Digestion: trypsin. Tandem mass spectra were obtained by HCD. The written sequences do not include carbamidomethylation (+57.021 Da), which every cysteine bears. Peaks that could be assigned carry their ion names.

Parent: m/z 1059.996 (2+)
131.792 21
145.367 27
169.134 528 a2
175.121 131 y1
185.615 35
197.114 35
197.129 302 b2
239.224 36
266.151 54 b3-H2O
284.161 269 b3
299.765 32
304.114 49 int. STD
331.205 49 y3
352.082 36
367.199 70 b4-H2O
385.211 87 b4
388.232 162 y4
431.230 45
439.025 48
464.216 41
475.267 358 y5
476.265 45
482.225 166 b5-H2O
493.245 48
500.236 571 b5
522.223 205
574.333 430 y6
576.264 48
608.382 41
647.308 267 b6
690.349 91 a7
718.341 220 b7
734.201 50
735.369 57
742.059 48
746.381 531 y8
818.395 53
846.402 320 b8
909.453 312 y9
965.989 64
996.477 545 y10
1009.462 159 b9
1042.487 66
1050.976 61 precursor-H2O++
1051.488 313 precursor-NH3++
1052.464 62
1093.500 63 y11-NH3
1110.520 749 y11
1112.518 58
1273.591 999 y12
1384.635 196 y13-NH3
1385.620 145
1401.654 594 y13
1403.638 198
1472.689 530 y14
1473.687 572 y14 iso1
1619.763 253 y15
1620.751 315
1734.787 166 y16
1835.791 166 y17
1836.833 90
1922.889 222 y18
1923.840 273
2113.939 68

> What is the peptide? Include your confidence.
1) PVSTDFAQYNSYGDVSGGVR, probability 99%